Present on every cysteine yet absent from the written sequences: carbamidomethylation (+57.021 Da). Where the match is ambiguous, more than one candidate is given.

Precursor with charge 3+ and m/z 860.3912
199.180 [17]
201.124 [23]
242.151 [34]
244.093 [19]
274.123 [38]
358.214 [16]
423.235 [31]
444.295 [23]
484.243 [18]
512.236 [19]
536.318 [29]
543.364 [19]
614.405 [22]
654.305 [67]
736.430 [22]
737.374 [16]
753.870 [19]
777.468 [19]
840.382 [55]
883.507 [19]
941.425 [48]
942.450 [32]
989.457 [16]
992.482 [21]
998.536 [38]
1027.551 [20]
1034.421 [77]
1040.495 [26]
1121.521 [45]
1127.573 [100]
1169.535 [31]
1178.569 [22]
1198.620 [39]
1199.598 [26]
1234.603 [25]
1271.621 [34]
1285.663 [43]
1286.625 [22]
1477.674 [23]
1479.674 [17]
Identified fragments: 199.180 a2, 512.236 y8-NH3 2+, 654.305 y5, 840.382 y6, 941.425 y7, 1040.495 y8, 1169.535 y9
Sequence: LICNIDNYDSTTEVTWYCGVR
Match confidence: 90%
Other possibilities: n/a
Modified residues: only the fixed ones; Chemical formula: C111H167N29O38S2; Calculated mass: 2578.1468 Da; Error: +1.9 ppm; Bond coverage: 5 of 20; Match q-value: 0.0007; Source protein: Titin isoform X1 (ttn.1, A0AC58GHJ4); Location: 25925-25945; Protein's organism: Danio rerio; Order not shown by the fragments: L1-T12, Y17-R21

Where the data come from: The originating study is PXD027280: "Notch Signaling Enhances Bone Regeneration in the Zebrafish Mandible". The sample comes from Danio rerio. Homogenized mandible tissue protein (200 µg) digested by FASP with LysC and trypsin, C18 desalted; nanoUPLC 180 min reversed-phase gradient on Q Exactive HF, positive ESI, Top15 data-dependent HCD. Sample details: material: regenerating mandible tissue. The protease used was trypsin. The data come from Q Exactive HF. Charge deconvolution was applied to those fragments whose charge was readable.